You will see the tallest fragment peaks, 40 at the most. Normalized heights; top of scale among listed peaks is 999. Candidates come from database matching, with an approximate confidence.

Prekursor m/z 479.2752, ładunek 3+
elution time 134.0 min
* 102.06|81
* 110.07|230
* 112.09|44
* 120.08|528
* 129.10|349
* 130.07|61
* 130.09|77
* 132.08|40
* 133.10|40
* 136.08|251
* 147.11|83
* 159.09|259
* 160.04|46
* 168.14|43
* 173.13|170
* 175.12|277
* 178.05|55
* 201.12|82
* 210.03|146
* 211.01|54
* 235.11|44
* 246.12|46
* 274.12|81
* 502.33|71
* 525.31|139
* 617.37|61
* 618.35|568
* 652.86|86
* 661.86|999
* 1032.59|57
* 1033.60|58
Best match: ISWYLRDIITR - near certain
Molecular formula: C67H106N18O17; Precursor mass error: +3.8 ppm; Matched intensity: 63%; Backbone bonds with an ion: 6 of 10; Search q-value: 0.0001; Source protein: Delta(3,5)-Delta(2,4)-dienoyl-CoA isomerase, mitochondrial (ECH1, Q13011); Location: 138-148; Organism: Homo sapiens; Order not shown by the fragments: Y4-R6, I8-T10
Assignments:
112.09 → imm R-17
136.08 → imm Y
159.09 → imm W
173.13 → a2
175.12 → y1
201.12 → b2
246.12 → internal SW-28
274.12 → internal SW
502.33 → y4
525.31 → y8^2
617.37 → y5
618.35 → y9^2
652.86 → y10-18^2
661.86 → y10^2
1032.59 → y8-17
1033.60 → y8-17 isotope

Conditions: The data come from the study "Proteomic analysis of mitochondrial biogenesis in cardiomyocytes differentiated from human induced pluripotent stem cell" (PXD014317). The study's record names Homo sapiens and Mus musculus. Conditions of this sample: material: iPSC-derived cardiomyocytes; time: day 39 of differentiation; extract: mitochondria-enriched protein extract. Digestion was done with trypsin. Run on Q Exactive.